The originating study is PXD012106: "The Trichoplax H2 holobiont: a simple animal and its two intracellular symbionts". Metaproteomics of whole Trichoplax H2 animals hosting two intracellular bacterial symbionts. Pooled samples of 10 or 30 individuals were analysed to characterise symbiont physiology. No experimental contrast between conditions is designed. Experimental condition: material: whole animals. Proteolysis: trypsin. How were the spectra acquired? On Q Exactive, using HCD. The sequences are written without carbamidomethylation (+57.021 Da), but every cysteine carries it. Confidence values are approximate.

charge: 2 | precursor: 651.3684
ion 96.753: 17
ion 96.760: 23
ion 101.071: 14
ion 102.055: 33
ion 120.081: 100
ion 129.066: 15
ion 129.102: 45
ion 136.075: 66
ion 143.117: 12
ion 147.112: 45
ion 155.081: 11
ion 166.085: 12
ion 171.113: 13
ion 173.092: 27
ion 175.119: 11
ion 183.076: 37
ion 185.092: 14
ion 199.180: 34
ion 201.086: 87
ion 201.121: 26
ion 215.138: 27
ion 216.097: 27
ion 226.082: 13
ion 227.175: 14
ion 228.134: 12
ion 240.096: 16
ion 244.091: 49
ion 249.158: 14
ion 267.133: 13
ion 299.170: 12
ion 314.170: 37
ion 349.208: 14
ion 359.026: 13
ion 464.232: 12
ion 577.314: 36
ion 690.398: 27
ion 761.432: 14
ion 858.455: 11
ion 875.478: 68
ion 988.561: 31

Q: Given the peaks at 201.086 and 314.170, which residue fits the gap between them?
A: The gap amounts to 113.084; the matching residue is leucine or isoleucine (L/I) at residue mass 113.084.

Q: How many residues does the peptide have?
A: It has 12 residues.

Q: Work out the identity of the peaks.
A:
- a1, 102.055
- y1-H2O, 129.102
- y1, 147.112
- a2, 173.092
- b2-H2O, 183.076
- int. LL-CO, 199.180
- b2, 201.086
- int. LL, 227.175
- int. LN, 228.134
- int. LNA, 299.170
- b3, 314.170
- y3, 349.208
- y4, 464.232
- y5, 577.314
- y6, 690.398
- y7, 761.432
- y8-NH3, 858.455
- y8, 875.478
- y9, 988.561

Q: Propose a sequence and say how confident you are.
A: EALLNAIIDTTK [0.99]

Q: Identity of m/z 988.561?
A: m/z 988.561 represents y9, namely the last 9 residues (LNAIIDTTK), charge 1+.

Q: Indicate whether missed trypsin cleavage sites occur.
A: Zero.